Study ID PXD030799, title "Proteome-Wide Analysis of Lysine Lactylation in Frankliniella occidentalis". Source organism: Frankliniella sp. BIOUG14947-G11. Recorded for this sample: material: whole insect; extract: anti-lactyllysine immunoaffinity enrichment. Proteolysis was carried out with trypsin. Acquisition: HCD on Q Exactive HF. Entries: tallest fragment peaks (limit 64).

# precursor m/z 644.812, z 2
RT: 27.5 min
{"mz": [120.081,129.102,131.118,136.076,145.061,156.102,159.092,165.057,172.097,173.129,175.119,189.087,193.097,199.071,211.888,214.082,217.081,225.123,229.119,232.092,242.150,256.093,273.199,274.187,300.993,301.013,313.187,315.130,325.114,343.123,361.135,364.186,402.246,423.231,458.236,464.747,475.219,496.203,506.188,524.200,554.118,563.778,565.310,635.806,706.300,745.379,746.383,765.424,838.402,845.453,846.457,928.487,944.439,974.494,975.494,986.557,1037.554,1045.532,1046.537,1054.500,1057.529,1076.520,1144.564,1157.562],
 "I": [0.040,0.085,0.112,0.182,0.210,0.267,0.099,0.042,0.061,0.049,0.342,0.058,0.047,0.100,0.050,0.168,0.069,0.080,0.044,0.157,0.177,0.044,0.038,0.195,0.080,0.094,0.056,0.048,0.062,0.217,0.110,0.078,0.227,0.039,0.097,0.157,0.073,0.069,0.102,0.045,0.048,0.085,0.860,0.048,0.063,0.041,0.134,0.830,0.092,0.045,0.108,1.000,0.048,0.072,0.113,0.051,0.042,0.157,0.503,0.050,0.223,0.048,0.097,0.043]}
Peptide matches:
  SGSEYK(lac)YQVR (good, 90%)
Calculated mass: 1287.6095 Da; Bond coverage: 8 of 9; Observed mass: 1287.609 Da; Order taken from the database: S1-G2
Peak annotations:
m/z 928.487: y6
m/z 565.310: y4
m/z 765.424: y5
m/z 175.119: y1
m/z 402.246: y3
m/z 1057.529: y7
m/z 343.123: b4-H2O
m/z 145.061: b2
m/z 274.187: y2
m/z 136.076: imm(Y)
m/z 214.082: b3-H2O
m/z 232.092: b3
m/z 464.747: y6^2+
m/z 361.135: b4
m/z 506.188: b5-H2O
m/z 199.071: SE-H2O internal
m/z 1144.564: y8
m/z 563.778: y8-H2O^2+
m/z 364.186: YK(lac) internal
m/z 217.081: SE internal
m/z 496.203: a5
m/z 706.300: b6-H2O
m/z 189.087: SE-CO internal
m/z 635.806: p-H2O^2+
m/z 524.200: b5